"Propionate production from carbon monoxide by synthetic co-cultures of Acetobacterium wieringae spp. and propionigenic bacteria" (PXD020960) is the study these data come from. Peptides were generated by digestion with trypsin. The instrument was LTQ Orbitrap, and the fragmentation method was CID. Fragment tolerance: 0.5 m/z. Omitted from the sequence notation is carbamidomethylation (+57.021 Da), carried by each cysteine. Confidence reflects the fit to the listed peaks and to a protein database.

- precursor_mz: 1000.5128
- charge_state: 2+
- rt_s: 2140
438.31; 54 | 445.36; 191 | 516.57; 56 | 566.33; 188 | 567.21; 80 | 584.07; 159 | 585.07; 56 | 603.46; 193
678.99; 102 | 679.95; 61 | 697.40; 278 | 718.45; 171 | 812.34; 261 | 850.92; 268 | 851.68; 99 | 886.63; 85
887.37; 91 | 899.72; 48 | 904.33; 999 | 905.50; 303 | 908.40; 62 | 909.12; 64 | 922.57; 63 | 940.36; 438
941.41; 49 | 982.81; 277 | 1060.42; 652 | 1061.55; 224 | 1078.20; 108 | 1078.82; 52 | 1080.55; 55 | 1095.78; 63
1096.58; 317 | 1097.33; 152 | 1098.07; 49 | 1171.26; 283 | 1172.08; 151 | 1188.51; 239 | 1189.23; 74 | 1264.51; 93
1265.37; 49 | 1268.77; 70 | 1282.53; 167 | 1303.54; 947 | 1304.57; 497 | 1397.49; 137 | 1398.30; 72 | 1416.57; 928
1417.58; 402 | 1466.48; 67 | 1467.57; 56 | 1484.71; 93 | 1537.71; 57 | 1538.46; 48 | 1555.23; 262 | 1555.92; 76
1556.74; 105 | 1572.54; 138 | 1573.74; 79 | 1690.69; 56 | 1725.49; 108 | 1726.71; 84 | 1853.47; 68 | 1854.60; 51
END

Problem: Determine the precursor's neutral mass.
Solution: Result 1999.011 Da; calc: (m/z − 1.00728) × 2.

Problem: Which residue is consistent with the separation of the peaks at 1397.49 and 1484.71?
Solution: The spacing of 87.22 matches serine (S), whose residue mass is 87.03.

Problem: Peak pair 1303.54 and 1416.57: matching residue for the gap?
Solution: The gap equals 113.03 and corresponds to leucine or isoleucine (L/I), which has a residue mass of 113.08.

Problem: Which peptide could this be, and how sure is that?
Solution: ALDQGVIDQGVWDSAGLQK [99%]

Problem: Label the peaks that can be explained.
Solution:
y4 445.36
b6-18 566.33
b6 584.07
b6 isotope 585.07
b7 697.40
y7 718.45
b8 812.34
y16(2+) 850.92
y8-17 887.37
y8 904.33
y8 isotope 905.50
y17(2+) 908.40
b9 940.36
b9 isotope 941.41
y10 1060.42
y10 isotope 1061.55
b11 1096.58
y11 1188.51
b12-18 1264.51
b12-18 isotope 1265.37
b12 1282.53
y12 1303.54
y12 isotope 1304.57
b13 1397.49
b13 isotope 1398.30
y13 1416.57
y13 isotope 1417.58
b14-18 1466.48
b14 1484.71
b15-18 1537.71